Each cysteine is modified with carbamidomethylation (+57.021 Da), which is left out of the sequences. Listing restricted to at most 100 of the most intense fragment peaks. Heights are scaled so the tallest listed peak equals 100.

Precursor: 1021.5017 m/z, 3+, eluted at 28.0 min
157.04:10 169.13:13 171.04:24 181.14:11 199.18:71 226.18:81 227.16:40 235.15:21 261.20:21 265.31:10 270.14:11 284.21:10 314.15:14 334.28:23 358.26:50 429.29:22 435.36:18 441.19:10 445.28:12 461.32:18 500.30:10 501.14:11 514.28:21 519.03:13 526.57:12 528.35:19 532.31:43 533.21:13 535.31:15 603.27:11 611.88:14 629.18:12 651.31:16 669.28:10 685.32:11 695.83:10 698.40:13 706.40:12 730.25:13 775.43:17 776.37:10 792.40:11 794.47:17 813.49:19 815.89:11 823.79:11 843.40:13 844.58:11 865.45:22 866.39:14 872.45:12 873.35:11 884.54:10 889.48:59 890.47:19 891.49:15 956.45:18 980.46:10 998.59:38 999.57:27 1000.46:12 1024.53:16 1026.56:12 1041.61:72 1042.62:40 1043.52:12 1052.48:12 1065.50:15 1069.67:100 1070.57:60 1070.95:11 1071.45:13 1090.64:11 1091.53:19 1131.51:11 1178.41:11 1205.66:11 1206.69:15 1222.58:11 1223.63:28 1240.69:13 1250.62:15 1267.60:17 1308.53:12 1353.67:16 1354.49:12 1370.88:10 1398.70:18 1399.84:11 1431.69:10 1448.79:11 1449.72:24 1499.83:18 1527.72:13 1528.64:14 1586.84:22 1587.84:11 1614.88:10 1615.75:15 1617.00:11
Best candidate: LLSVERDANAPTMESPEPVHPSFEAPKN
Conf.: 0.99
Chemical formula: C133H208N36O45S
Theoretical neutral mass: 3061.4815 Da
Error: +0.6 ppm
Explained intensity: 42%
Cleavages seen: 16 of 27
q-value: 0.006
Peaks accounted for: a2 at 199.18, y2 at 261.20, b3 at 314.15, y3 at 358.26, y4 at 429.29, y8++ at 445.28, b10++ at 535.31, y11++ at 611.88, b6 at 698.40, y7-NH3 at 775.43, y7-NH3 iso1 at 776.37, y7 at 792.40, b7 at 813.49, y8-NH3 at 872.45, b8 at 884.54, y8 at 889.48, y8 iso1 at 890.47, b9 at 998.59, b9 iso1 at 999.57, y9 at 1026.56, a10 at 1041.61, b10 at 1069.67, b10 iso1 at 1070.57, y11-NH3 at 1205.66, y11 at 1222.58, b13 at 1398.70, b13 iso1 at 1399.84, y13-NH3 at 1431.69, y13 at 1448.79, b14 at 1527.72, b14 iso1 at 1528.64, b15 at 1614.88

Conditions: Sample species: Chlamydomonas reinhardtii. Affinity purification-mass spectrometry of Venus-3xFLAG-tagged chloroplast proteins in Chlamydomonas reinhardtii was used to map chloroplast protein-protein interactions. Each tagged bait line was purified twice from independently grown cultures, and co-purifying proteins were identified by LC-MS/MS. Recorded for this sample: material: cells; genotype: expressing Venus-3xFLAG-tagged chloroplast protein; treatment: anti-FLAG affinity purification; medium: TP medium, air bubbling, 150 umol photons m-2 s-1 light; extract: FLAG pull-down eluate, in-gel tryptic digest. Proteolysis was carried out with trypsin. The instrument was Orbitrap Fusion Lumos. Fragment tolerance: 0.5 m/z.